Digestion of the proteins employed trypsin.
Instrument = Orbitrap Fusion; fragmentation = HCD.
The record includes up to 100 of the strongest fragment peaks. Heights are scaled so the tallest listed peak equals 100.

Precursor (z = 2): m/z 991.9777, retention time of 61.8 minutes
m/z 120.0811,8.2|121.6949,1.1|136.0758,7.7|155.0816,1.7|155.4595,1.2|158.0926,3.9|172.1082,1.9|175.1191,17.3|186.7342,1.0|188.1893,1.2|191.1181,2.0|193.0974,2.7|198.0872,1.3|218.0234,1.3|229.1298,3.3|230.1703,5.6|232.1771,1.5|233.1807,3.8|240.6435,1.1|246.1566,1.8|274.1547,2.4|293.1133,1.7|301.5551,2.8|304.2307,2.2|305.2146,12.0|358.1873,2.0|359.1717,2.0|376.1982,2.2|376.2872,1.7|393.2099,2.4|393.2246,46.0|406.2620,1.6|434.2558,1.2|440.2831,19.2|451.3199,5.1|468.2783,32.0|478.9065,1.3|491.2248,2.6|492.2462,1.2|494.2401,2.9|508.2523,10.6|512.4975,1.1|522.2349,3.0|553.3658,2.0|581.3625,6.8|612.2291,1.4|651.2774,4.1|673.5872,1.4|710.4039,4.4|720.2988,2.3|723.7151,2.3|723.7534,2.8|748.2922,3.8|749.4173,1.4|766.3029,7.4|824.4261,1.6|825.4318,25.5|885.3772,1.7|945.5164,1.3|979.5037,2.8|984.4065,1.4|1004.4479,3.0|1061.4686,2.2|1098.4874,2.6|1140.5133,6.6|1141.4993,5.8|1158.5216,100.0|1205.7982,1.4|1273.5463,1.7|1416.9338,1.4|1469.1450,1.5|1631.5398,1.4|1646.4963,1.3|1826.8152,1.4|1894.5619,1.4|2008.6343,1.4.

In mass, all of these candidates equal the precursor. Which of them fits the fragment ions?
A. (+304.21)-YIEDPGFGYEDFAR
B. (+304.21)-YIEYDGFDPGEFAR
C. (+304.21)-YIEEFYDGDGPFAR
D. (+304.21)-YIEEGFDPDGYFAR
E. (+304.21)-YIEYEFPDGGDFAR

A
b and y ion matches: 13 for A, 7 for B, 7 for C, 7 for D and 9 for E.

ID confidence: 99%
Matched peaks: Imm-F (120.0811) | Imm-Y (136.0758) | PG internal (155.0816) | y1-NH3 (158.0926) | y1 (175.1191) | y2-NH3 (229.1298) | y2 (246.1566) | YE internal (293.1133) | intact tag (305.2146) | PGFG internal (359.1717) | y3-NH3 (376.1982) | y3 (393.2246) | a1 (440.2831) | b1 (468.2783) | y4-NH3 (491.2248) | y4 (508.2523) | y9-H2O^2 (522.2349) | a2 (553.3658) | b2 (581.3625) | PGFGYE internal (651.2774) | b3 (710.4039) | b4 (825.4318) | b6 (979.5037) | y8 (1004.4479) | y9 (1061.4686) | y10-H2O (1140.5133) | y10-NH3 (1141.4993) | y10 (1158.5216) | y11 (1273.5463)